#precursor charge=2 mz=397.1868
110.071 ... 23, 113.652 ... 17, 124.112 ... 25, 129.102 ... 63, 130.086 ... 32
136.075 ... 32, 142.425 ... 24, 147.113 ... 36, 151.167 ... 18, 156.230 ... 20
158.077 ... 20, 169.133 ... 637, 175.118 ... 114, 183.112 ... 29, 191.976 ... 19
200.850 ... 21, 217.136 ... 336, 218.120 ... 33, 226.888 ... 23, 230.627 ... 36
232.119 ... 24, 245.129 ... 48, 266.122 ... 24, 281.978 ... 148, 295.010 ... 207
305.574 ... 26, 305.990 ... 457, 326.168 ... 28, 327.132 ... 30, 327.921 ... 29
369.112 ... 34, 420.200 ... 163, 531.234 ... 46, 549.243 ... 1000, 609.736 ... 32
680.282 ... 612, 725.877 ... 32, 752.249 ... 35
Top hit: LMENMR [0.95]
Elemental formula: C31H56N10O10S2
Explained intensity: 52%
Backbone bonds with an ion: 4 of 5
From protein: Staphylococcal nuclease domain-containing protein 1 (SND1, Q7KZF4)
Protein's organism: Homo sapiens
Precursor neutral mass: 792.359 Da
Fragment assignments: 175.118 is y1, 420.200 is y3, 549.243 is y4, 680.282 is y5, 245.129 is b2, 531.234 is y4-H2O, 266.122 is y4-H2O²⁺, 217.136 is a2

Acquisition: Sample source (organism): Homo sapiens. Enzymatic digestion was performed using trypsin. Fragmented using HCD.